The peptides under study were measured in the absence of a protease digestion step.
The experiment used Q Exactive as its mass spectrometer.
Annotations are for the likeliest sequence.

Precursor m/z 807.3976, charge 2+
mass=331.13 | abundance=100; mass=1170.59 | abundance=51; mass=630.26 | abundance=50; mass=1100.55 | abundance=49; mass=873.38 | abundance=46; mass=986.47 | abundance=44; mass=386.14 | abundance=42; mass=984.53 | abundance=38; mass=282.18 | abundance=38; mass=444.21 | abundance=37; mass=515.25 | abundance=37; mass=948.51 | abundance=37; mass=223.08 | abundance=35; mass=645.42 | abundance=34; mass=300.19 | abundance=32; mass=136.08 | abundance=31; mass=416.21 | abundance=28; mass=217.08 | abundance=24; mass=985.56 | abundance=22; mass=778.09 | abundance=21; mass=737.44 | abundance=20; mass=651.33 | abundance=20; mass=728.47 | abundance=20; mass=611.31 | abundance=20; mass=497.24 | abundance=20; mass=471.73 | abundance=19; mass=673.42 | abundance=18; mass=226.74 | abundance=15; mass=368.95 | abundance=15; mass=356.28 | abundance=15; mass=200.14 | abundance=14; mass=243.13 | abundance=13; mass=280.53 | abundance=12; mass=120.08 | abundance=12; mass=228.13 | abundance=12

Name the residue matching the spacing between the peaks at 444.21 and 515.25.
The step is 71.04; alanine (A) has residue mass 71.04 and matches it.

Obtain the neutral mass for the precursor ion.
Neutral mass: 1612.781 Da; formula: (m/z − 1.00728) × 2.

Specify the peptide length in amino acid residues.
Its length is 14 residues.

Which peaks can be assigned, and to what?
{"120.08": "immonium F", "136.08": "immonium Y", "200.14": "internal-NI-CO", "217.08": "b2+", "223.08": "y2+", "228.13": "internal-NI", "331.13": "b3+", "386.14": "y3+", "444.21": "b4+", "497.24": "b5-H2O+", "515.25": "b5+", "611.31": "b6-NH3+", "630.26": "y5+", "873.38": "y7+", "984.53": "b9+", "986.47": "y8+", "1170.59": "y10+"}

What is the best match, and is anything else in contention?
TDNIALLKDPFYM[+15.9949]G
Probability: 99%

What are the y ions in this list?
y2, y3, y5, y7, y8 and y10.

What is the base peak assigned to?
m/z 331.13 is labelled b3+, which refers to the first 3 residues (TDN), charge 1+.

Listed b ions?
b2, b3, b4, b5 and b9.

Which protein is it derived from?
NAD-dependent malic enzyme, mitochondrial (ME2, P23368), residues 207 to 220.